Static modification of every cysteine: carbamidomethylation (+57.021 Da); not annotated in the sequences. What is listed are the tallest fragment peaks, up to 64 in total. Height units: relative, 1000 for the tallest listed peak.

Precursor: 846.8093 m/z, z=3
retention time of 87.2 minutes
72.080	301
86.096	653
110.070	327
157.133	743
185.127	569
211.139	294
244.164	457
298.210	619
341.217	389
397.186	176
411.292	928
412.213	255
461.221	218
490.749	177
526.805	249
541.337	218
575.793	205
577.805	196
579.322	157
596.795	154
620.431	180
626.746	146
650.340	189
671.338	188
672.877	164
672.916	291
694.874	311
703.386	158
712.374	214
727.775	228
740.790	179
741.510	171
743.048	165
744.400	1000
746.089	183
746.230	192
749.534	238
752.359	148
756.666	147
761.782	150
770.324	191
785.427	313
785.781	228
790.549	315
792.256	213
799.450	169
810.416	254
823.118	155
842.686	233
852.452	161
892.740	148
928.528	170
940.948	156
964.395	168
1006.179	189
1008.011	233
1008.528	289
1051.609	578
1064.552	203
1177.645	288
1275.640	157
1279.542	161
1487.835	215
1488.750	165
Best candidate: none found

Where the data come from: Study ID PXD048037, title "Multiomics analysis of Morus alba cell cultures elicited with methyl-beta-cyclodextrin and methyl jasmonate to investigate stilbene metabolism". Sample origin: Morus alba. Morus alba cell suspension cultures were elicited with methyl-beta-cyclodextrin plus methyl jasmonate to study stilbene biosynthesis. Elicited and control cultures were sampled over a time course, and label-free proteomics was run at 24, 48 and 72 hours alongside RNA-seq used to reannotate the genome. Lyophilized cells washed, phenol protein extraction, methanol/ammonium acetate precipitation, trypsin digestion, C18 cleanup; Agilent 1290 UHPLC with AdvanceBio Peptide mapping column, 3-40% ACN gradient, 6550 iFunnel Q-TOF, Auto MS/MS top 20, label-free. Digested with trypsin. The spectra come from 6550 iFunnel Q-TOF LC/MS, and fragmentation was by CID.